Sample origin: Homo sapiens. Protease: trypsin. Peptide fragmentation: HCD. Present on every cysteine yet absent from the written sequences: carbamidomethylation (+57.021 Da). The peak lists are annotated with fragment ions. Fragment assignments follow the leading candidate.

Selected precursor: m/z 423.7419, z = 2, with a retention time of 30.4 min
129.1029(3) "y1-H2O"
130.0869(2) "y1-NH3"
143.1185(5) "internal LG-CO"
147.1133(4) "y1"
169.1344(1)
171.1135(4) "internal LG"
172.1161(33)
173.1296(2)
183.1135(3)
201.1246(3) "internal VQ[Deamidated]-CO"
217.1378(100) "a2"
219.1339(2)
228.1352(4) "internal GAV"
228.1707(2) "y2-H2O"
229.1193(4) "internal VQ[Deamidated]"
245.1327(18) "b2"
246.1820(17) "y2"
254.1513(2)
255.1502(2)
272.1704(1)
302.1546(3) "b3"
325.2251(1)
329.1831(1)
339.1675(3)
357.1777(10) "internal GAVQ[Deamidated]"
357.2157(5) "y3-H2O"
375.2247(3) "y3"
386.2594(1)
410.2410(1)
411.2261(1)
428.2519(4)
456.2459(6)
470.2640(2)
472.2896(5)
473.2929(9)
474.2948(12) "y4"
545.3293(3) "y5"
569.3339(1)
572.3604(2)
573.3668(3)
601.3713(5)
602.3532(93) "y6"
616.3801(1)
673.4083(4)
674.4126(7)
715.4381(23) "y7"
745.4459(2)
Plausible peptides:
1. MLGAVQ[Deamidated]VK - near certain
Modifications: deamidation on Q6; Theoretical neutral mass: 845.4681 Da; Error: +1.4 ppm; Backbone bonds with an ion: 7 of 7; Taxon: Homo sapiens; Observed mass: 845.469 Da